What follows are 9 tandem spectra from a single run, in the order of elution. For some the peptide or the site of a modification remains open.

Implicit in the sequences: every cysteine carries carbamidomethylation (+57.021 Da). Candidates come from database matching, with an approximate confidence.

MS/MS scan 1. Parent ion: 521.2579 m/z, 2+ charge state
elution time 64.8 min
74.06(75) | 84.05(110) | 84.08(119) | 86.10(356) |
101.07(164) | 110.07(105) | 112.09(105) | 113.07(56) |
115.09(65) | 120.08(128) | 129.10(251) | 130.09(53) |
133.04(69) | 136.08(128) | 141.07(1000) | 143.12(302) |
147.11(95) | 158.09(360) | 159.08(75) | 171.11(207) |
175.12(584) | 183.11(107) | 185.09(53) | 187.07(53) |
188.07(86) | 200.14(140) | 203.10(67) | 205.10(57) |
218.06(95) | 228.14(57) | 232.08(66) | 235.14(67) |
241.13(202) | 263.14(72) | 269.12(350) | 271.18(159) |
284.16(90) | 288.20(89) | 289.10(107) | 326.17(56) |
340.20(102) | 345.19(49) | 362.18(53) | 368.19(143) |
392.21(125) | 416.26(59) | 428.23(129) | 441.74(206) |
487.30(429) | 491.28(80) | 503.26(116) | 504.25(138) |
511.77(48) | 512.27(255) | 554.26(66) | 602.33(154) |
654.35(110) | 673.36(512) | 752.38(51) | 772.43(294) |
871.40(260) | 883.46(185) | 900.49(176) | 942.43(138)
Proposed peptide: VAGCYVTSGK
Certainty: 95%
Modified residues: only the fixed ones
Precursor neutral mass: 1040.501 Da
Annotation:
y1	147.11
y4	392.21
y5	491.28
y6	654.35
y8	871.40
y9	942.43
b2	171.11
b3	228.14
y1-H2O	129.10
y1-NH3	130.09
a2	143.12
a3	200.14
T immonium	74.06
K-NH3 immonium	84.08
C(cam) immonium	133.04
Y immonium	136.08

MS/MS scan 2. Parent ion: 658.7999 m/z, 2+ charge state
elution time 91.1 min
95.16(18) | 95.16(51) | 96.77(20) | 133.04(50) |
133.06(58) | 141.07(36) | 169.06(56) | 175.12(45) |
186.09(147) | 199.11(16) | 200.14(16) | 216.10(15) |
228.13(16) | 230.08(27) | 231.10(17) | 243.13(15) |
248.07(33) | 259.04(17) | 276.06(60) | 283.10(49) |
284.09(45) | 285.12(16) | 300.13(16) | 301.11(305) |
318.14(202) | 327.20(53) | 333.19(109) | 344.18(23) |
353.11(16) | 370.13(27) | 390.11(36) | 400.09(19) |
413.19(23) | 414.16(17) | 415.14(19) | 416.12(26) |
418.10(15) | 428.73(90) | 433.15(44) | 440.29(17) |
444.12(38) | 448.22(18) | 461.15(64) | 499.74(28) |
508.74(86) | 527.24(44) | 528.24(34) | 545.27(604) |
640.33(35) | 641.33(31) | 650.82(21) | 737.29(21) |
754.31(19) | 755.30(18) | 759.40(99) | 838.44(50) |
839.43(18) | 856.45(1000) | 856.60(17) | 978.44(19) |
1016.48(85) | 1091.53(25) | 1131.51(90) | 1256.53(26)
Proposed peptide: ANDCPTLPDSAR
Certainty: 99%
Modified residues: only the fixed ones
Precursor neutral mass: 1315.585 Da
Annotation:
y1	175.12
y3	333.19
y4	448.22
y5	545.27
y7	759.40
y8	856.45
y8++	428.73
y9	1016.48
y9++	508.74
y10	1131.51
b2	186.09
b3	301.11
b4	461.15
y5-NH3	528.24
y6-NH3	641.33
y8-H2O	838.44
y8-NH3	839.43
y9-H2O++	499.74
b2-NH3	169.06
b3-H2O	283.10
b3-NH3	284.09
b4-NH3	444.12
b7-H2O	754.31
b7-NH3	755.30
a4	433.15
PT internal	199.11
ND internal	230.08
DC-CO internal	248.07
DC internal	276.06
NDC internal	390.11
C(cam) immonium	133.04

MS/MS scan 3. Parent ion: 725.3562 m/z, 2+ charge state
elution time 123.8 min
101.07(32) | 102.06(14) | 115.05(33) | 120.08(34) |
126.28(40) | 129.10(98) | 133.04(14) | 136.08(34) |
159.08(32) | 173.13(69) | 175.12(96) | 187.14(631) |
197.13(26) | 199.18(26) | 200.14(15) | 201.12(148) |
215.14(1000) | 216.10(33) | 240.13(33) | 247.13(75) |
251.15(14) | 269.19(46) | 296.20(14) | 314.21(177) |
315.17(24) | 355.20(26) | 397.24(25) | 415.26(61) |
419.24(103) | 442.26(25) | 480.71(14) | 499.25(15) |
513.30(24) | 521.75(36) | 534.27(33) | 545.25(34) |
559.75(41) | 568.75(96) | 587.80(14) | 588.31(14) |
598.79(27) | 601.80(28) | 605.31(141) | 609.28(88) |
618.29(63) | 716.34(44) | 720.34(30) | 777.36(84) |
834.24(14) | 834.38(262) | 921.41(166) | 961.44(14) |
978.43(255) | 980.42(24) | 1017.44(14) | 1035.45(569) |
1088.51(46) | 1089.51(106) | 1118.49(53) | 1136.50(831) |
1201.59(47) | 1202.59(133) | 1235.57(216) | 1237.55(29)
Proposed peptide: AKIEAAGGTCEIID isolated at M+2
Certainty: 55%
Other candidates: something unlisted - 45%
Precursor neutral mass: 1448.698 Da (M+2 peak)
Annotation:
y2	247.13
b2	200.14
b4	442.26
b5	513.30
b11	1088.51
b12	1201.59
b3-NH3	296.20
E immonium	102.06
C(cam) immonium	133.04
b11 M+1	1089.51
b12 M+1	1202.59

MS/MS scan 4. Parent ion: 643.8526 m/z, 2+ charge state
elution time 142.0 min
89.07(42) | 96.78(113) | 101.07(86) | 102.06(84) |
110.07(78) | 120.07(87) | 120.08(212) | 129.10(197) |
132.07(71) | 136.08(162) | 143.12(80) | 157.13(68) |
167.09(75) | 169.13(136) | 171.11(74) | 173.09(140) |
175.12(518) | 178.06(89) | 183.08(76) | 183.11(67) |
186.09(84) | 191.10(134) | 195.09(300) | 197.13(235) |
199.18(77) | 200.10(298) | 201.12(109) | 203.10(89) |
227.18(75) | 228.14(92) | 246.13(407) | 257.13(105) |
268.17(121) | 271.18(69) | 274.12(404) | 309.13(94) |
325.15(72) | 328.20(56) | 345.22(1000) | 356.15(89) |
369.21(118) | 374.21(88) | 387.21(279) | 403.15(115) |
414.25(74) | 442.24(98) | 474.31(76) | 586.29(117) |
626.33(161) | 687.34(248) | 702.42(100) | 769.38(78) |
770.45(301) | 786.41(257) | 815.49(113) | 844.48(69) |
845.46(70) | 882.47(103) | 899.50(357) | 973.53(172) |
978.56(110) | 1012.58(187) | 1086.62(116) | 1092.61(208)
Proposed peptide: CLILVTPDAQR isolated at M+1
Certainty: 99%
Modified residues: only the fixed ones
Precursor neutral mass: 1285.691 Da (M+1 peak)
Annotation:
y1	175.12
y3	374.21
y5	586.29
y6	687.34
y7	786.41
y8	899.50
y9	1012.58
b2	274.12
b3	387.21
y7-NH3	769.38
y8-NH3	882.47
a2	246.13
Q immonium	101.07

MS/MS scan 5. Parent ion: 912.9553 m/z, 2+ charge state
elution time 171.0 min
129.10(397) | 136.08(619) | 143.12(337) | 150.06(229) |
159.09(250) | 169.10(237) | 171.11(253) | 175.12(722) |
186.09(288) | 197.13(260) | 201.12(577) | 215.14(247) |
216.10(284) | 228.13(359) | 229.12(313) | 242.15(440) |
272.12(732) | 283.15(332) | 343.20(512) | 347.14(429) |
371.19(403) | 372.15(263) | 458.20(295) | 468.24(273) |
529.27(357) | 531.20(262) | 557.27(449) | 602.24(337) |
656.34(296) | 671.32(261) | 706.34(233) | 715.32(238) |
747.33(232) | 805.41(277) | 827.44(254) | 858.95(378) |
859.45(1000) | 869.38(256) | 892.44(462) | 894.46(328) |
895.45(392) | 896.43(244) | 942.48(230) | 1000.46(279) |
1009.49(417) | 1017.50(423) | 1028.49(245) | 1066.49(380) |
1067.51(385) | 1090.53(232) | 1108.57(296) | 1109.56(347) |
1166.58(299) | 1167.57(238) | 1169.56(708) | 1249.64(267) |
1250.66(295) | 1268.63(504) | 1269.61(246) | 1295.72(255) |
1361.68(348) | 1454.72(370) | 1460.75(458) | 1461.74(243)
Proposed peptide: VGDVWVGSEHPVVVQSM
Certainty: 99%
Modified residues: none
Precursor neutral mass: 1823.896 Da
Annotation:
y1	150.06
y11	1169.56
y12	1268.63
y13	1454.72
b3	272.12
b4	371.19
b5	557.27
b6	656.34
b10	1066.49
b13	1361.68
b14	1460.75
y3-H2O	347.14
a2	129.10
a4	343.20
GDVW internal	458.20
W immonium	159.09

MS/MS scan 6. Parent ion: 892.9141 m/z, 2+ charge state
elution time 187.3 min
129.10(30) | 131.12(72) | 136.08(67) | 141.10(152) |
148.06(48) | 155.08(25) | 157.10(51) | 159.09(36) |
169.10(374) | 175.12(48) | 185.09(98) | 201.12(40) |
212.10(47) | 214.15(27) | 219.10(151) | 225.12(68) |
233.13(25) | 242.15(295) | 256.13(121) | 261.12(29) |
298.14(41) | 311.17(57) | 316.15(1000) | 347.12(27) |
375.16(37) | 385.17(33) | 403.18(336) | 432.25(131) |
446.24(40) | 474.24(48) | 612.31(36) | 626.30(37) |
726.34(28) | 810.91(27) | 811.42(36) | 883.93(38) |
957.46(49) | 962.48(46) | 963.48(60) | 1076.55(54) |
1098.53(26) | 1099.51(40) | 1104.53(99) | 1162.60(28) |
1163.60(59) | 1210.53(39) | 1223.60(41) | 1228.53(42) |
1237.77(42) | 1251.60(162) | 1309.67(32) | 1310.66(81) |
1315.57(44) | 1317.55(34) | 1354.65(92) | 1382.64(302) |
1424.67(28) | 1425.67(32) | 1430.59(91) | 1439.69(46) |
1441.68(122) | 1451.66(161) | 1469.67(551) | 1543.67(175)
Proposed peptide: IQIDTDRDFFMSPAE
Certainty: 99%
Modified residues: none
Precursor neutral mass: 1783.814 Da
Annotation:
y1	148.06
y2	219.10
y3	316.15
y4	403.18
y11	1315.57
y12	1430.59
y13	1543.67
b2	242.15
b8	957.46
b9	1104.53
b10	1251.60
b10++	626.30
b11	1382.64
b12	1469.67
y3-H2O	298.14
y4-H2O	385.17
b2-NH3	225.12
b12-H2O	1451.66
b12-H2O++	726.34
a2	214.15
a10	1223.60
a11	1354.65
a12	1441.68
PA-CO internal	141.10
SP-CO internal	157.10
PA internal	169.10
SP internal	185.09
SPA internal	256.13

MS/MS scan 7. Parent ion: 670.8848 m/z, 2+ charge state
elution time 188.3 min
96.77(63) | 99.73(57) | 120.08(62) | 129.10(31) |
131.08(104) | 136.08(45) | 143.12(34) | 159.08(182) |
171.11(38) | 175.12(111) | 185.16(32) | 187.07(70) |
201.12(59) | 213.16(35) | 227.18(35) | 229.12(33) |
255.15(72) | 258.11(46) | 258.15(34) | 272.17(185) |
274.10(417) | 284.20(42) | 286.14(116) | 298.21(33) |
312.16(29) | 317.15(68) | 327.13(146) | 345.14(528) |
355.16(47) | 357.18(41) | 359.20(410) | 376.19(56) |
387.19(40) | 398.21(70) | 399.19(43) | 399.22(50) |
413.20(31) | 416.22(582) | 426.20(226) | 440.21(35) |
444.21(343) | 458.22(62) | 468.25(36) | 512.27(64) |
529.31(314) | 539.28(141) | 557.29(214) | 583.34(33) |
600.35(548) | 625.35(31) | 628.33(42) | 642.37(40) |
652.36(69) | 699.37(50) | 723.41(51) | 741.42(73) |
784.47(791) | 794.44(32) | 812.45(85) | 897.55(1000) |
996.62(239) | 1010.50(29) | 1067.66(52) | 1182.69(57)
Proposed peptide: not identified
Precursor neutral mass: 1339.755 Da

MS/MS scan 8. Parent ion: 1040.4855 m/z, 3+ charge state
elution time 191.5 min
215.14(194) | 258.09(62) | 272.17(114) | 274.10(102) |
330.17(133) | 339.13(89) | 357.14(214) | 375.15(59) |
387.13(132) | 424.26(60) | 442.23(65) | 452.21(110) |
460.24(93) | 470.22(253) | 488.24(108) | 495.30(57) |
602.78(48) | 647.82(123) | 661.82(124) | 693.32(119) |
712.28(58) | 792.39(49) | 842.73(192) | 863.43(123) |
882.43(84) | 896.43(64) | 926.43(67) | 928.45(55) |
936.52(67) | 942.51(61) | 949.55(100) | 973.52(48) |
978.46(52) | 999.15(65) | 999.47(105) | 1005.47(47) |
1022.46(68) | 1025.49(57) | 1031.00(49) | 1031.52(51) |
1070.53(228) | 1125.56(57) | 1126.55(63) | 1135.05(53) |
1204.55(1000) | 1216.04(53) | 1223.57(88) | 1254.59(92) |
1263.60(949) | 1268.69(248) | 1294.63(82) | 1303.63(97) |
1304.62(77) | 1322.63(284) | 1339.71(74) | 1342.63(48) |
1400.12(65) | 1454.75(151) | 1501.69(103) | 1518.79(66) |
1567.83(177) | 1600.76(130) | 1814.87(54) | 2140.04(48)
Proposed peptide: TIDGTPHEPFETLVM(ox)DVPEEAVGSCIEK isolated at M+3
Certainty: 75%
Other candidates: TIDGTPHEPFETLVMDVP(ox)EEAVGSCIEK isolated at M+3 - 5%; something unlisted - 20%
These differ only in where the modification sits.
Precursor neutral mass: 3118.435 Da (M+3 peak)
Annotation, taking the likeliest candidate:
y6	693.32
y7	792.39
y8	863.43
y16++	896.43
b2	215.14
b3	330.17
b5	488.24
b5-H2O	470.22
a5	460.24

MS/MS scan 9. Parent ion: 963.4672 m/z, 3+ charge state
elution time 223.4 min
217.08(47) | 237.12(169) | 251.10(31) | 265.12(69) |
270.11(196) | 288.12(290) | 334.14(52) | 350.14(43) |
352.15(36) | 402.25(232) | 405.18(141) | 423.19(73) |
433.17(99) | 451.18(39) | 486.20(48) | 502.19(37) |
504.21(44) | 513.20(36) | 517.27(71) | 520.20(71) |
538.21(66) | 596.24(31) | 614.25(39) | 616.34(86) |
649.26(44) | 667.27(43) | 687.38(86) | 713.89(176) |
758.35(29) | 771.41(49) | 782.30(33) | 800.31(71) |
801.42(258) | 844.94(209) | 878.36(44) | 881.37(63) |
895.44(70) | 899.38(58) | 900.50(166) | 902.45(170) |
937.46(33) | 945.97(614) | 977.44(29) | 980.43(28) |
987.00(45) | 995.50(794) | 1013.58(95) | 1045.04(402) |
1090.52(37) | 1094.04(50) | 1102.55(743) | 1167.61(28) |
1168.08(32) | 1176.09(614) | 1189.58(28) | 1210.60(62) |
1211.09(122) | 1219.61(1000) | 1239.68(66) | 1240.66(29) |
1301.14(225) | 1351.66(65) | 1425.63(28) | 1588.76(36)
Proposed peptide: not identified
Precursor neutral mass: 2887.380 Da

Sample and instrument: Protein cleavage by trypsin. The mass spectrometer used was Q Exactive, with HCD as the fragmentation method.